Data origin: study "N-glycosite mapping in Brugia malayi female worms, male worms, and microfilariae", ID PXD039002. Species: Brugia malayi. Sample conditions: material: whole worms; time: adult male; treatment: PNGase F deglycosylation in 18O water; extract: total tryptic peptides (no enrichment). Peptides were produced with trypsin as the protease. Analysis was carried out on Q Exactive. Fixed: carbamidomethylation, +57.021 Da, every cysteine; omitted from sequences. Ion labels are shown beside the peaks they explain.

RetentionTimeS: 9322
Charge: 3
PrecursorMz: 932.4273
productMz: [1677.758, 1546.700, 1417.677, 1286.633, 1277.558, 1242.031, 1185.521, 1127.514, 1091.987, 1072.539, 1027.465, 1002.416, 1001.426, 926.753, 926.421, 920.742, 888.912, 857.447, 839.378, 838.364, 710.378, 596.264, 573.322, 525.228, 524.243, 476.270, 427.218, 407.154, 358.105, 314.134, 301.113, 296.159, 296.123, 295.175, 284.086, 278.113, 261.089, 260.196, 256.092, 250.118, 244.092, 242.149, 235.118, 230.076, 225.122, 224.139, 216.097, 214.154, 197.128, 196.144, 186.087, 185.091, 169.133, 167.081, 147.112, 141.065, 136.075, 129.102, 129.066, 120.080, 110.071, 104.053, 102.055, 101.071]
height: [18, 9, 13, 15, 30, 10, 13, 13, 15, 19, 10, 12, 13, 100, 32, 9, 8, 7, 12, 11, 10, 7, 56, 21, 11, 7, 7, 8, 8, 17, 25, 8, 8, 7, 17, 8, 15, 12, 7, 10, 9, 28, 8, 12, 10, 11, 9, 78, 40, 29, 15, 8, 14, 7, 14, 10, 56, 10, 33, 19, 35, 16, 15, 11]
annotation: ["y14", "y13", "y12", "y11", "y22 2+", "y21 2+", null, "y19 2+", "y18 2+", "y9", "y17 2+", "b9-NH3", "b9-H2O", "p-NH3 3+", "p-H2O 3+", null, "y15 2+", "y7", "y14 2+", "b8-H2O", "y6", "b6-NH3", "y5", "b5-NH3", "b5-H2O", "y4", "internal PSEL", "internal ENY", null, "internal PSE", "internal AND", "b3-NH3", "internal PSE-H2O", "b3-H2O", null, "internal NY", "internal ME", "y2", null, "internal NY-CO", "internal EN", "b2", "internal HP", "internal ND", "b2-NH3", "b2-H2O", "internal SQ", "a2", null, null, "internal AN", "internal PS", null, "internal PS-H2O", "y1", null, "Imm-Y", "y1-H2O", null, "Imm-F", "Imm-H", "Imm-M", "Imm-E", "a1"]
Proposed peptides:
* QIANDAENYVMEMDVSQFHPSELK (0.99)
Modifications: none
Molecular formula: C120H183N31O42S2
Calculated monoisotopic mass: 2794.2578 Da
Error: +0.8 ppm
Explained intensity: 84%
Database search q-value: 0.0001
Observed mass: 2794.260 Da
Order not shown by the fragments: Q1-I2, N4-D5, N8-Y9, D14-V15, S16-Q17, S21-E22